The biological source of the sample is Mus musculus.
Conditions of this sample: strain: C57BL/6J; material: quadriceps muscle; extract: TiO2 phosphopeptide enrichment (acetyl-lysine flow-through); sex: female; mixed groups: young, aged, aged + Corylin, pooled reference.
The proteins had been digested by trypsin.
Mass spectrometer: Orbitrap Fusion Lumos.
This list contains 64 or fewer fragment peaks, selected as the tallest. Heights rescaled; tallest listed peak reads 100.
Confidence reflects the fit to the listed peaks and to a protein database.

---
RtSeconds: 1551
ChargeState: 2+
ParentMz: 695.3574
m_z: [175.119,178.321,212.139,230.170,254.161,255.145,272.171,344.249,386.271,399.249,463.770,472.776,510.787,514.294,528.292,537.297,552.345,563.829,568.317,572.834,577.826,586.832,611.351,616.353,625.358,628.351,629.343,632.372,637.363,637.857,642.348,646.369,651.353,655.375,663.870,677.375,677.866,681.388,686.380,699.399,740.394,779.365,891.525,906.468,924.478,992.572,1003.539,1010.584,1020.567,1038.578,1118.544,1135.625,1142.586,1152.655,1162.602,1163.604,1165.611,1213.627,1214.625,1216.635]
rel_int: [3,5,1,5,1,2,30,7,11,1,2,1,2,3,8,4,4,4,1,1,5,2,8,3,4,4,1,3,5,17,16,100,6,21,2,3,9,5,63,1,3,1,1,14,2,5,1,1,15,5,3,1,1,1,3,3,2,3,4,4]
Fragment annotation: y1 = 175.119, intact tag = 230.170, y2-H2O = 254.161, y2-NH3 = 255.145, y2 = 272.171, b1 = 386.271, b7-H3PO4^2 = 510.787, y4 = 514.294, b3-H3PO4 = 552.345, y5 = 611.351, parent-H3PO4^2 = 646.369, b4-H3PO4 = 681.388, y6 = 740.394, b4 = 779.365, b6-H3PO4 = 891.525, y8-H3PO4 = 906.468, b7-H3PO4 = 1020.567, b7 = 1118.544
Sequence: [+229.1629]-RPS[+79.9663]EPLEPR
Reliability: 0.99
Theoretical neutral mass: 1388.7016 Da | Precursor error: -1.0 ppm | Backbone bonds with an ion: 6 of 8 | Residues whose order the peaks leave open: P2-S3, L6-E7